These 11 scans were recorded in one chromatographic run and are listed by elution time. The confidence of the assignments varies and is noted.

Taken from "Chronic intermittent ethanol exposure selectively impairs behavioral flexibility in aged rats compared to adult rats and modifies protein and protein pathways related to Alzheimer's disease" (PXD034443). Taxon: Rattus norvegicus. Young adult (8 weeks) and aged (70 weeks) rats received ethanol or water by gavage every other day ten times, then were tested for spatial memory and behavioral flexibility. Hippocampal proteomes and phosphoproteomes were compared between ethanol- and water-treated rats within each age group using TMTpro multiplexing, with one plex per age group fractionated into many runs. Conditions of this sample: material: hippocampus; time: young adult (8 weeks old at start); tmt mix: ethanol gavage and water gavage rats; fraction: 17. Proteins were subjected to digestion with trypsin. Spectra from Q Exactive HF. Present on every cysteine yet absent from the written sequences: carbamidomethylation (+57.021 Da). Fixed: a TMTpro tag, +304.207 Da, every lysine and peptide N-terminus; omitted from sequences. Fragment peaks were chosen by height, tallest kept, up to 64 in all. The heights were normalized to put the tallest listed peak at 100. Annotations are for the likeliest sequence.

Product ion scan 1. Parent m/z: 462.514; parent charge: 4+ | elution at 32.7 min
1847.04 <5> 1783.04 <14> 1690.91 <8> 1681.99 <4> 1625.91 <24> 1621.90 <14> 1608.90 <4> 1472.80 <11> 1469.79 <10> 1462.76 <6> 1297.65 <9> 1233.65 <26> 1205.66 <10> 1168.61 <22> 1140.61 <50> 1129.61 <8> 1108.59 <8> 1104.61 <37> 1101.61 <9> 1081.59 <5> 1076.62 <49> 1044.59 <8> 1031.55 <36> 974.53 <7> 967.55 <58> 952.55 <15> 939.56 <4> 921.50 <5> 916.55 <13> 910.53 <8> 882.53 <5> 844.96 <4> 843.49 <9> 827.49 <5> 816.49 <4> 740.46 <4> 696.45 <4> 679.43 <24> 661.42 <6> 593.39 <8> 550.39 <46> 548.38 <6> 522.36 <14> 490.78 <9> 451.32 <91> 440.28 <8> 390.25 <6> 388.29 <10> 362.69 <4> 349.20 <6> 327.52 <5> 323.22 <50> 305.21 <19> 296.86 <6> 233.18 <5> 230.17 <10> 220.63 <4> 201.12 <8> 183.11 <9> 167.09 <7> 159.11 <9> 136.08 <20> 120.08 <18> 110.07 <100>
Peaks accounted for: 451.32 -> y1, 550.39 -> y2, 679.43 -> y3, 1168.61 -> b7, 1297.65 -> b8, 661.42 -> y3-H2O, 1140.61 -> a7, 1847.04 -> p, 120.08 -> immonium F, 305.21 -> tag ion
Call: AIERFCSEVK
P(correct): 65%
Measured neutral mass: 1846.027 Da

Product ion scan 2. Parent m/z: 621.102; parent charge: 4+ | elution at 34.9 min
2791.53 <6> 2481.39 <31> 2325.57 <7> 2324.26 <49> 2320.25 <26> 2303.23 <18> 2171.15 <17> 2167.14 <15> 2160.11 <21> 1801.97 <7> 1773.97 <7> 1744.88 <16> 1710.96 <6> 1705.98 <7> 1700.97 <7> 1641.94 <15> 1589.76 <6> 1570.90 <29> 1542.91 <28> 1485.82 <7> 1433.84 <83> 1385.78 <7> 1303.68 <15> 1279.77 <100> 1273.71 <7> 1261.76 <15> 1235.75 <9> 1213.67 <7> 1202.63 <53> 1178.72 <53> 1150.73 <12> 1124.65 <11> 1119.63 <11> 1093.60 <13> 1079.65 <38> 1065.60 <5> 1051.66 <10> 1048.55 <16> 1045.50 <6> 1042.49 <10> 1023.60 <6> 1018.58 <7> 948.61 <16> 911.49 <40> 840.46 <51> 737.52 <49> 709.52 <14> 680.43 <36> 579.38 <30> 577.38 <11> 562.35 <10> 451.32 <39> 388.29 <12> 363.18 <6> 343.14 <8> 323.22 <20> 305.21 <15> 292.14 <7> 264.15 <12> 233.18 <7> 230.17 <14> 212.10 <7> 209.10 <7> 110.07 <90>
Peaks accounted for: no assignments
Call: none found
Measured neutral mass: 2480.379 Da

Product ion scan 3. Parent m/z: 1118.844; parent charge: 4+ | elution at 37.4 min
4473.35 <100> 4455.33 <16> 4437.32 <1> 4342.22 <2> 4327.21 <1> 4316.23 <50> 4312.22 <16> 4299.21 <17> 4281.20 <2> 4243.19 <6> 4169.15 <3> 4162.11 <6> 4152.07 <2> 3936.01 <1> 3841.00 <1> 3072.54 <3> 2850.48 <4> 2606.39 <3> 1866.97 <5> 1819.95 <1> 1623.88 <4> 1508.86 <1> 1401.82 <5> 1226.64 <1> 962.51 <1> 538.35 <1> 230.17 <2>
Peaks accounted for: 2606.39 -> y18, 1623.88 -> b8, 1866.97 -> b10
Call: YKDFVQFSNECAIIGVSSGMHTENKEHK
P(correct): 60%
Measured neutral mass: 4471.347 Da

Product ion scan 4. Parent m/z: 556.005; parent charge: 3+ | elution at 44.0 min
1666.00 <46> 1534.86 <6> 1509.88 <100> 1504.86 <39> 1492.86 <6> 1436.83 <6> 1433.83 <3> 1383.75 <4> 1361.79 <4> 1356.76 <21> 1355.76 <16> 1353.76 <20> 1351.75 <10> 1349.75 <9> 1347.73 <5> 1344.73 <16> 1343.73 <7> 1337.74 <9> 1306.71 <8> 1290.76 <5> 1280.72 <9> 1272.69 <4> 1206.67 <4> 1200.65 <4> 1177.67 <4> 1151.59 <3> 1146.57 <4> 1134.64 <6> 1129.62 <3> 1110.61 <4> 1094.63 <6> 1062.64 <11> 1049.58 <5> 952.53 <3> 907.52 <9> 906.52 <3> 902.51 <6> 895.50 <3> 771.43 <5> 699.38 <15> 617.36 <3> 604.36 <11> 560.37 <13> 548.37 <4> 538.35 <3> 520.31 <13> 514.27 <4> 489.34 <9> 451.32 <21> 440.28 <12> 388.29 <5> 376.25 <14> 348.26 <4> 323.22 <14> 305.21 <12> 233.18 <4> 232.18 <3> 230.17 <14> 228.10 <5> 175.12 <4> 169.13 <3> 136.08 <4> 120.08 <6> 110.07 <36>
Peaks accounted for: 451.32 -> y1, 548.37 -> y2, 1177.67 -> y7, 1290.76 -> y8, 376.25 -> b1, 489.34 -> b2, 323.22 -> b3++, 348.26 -> a1, 1666.00 -> p, 305.21 -> tag ion
Call: ALRDMNLPK
P(correct): 65%
Alternative assignments: ALWEARSPK [5%]
Measured neutral mass: 1664.993 Da

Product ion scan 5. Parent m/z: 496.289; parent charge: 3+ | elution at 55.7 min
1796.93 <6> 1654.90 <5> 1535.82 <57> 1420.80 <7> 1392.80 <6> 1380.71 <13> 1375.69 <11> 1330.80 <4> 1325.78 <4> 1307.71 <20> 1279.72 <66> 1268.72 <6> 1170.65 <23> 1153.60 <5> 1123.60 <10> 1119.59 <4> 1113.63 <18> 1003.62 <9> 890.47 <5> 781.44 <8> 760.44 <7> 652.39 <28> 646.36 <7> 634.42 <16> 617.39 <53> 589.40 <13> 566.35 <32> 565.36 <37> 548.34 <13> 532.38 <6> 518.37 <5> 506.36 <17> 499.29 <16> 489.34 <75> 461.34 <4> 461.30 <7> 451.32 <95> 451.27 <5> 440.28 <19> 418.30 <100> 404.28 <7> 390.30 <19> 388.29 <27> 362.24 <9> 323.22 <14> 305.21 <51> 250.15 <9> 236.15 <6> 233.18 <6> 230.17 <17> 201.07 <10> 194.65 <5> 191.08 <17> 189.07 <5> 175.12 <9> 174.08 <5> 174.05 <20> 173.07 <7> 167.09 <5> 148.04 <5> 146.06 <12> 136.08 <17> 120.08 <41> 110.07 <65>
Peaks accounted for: no assignments
Call: no peptide assigned
Measured neutral mass: 1485.845 Da

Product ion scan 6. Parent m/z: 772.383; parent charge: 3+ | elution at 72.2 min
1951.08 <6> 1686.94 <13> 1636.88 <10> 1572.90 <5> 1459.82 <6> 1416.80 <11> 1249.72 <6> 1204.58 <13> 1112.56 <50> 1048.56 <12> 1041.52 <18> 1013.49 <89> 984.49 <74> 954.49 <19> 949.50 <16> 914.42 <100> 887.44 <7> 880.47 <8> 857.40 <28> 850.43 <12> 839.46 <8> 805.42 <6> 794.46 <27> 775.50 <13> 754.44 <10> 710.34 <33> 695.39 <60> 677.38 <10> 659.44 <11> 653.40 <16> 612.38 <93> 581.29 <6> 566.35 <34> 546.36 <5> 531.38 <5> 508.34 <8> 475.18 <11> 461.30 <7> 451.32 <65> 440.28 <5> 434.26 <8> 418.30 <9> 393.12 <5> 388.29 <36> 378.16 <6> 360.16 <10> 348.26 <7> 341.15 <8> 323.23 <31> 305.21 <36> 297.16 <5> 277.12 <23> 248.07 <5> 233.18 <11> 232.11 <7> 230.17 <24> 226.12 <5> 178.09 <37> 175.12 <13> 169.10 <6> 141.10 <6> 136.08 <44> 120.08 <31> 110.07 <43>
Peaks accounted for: no assignments
Call: no confident match
Measured neutral mass: 2314.127 Da

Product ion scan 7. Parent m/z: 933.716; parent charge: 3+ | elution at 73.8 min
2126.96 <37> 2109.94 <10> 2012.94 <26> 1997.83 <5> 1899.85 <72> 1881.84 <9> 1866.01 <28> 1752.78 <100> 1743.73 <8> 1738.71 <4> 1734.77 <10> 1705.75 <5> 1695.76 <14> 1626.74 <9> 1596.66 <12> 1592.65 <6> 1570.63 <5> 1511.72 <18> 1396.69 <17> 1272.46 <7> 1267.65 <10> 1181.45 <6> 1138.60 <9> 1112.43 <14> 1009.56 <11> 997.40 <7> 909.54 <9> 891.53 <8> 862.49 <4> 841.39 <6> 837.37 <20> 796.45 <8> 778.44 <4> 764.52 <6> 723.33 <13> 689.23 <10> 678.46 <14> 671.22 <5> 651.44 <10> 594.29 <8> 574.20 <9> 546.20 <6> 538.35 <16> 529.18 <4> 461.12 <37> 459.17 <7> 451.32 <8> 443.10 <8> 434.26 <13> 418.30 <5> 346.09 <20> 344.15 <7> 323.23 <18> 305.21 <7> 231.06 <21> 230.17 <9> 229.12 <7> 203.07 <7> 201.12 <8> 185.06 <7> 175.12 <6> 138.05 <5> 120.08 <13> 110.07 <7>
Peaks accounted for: no assignments
Call: none found
Measured neutral mass: 2798.126 Da

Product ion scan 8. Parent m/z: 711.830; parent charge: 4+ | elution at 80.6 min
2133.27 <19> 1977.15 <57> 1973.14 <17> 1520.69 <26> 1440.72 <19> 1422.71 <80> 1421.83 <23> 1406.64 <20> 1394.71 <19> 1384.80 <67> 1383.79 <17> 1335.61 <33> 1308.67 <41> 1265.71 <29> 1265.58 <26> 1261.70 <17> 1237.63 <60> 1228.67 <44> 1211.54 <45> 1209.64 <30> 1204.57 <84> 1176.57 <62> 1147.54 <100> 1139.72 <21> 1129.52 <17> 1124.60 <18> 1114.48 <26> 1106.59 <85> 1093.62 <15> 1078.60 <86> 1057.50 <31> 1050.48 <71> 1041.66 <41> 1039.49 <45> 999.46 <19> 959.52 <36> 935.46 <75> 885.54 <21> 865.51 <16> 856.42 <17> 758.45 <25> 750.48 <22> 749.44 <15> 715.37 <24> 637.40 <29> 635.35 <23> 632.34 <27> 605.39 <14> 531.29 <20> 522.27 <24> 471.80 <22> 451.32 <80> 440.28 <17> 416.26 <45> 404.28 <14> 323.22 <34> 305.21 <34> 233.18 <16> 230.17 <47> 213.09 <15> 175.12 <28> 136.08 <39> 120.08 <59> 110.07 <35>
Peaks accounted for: no assignments
Call: unidentified
Measured neutral mass: 2843.291 Da

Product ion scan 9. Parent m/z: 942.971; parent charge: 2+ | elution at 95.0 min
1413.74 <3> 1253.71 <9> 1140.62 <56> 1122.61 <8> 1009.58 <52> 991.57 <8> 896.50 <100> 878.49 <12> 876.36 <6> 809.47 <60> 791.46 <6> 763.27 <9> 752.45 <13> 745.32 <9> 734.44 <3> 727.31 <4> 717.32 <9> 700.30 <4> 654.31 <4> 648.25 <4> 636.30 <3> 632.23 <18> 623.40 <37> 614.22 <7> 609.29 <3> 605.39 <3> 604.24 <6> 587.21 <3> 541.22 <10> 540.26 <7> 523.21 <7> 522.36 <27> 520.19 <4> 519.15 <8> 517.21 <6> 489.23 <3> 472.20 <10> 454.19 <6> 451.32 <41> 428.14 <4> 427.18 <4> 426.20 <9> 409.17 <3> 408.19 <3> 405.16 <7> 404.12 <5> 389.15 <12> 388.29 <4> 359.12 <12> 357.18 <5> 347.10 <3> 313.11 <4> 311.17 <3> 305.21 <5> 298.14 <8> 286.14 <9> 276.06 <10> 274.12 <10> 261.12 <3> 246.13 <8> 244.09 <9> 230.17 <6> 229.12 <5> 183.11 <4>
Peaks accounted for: no assignments
Call: unidentified
Measured neutral mass: 1883.927 Da

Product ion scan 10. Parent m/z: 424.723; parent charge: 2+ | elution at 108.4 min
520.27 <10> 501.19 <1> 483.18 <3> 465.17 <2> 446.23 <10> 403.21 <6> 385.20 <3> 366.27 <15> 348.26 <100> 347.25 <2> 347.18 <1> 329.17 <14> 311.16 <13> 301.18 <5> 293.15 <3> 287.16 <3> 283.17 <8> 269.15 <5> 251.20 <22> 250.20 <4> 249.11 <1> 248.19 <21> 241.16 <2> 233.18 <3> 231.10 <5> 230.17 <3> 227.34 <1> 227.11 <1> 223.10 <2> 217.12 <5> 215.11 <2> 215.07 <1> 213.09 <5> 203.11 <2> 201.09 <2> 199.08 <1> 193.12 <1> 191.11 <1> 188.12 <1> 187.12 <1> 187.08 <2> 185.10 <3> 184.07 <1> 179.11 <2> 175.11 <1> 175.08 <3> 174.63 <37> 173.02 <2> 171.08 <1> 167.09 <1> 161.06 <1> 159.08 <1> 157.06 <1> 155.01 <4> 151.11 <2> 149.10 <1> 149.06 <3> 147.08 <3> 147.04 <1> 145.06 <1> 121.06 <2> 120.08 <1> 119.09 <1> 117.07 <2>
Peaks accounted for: no assignments
Call: no peptide assigned
Measured neutral mass: 847.431 Da

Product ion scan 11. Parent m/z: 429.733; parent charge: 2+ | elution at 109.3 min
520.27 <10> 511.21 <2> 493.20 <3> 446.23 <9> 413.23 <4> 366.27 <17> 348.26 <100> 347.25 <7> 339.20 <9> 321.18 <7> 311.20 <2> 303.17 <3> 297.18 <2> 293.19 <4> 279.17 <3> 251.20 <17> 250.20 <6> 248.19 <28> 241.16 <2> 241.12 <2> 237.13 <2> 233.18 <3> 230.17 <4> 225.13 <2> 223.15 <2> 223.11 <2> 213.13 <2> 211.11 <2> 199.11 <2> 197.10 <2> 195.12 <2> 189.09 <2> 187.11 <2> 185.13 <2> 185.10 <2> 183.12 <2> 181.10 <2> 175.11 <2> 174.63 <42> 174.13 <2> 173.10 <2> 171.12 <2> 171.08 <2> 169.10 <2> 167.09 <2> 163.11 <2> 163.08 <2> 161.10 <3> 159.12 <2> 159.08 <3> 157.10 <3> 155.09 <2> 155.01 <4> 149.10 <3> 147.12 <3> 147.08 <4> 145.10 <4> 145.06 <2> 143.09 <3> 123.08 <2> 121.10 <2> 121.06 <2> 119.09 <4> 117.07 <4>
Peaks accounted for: no assignments
Call: no reliable match
Measured neutral mass: 857.451 Da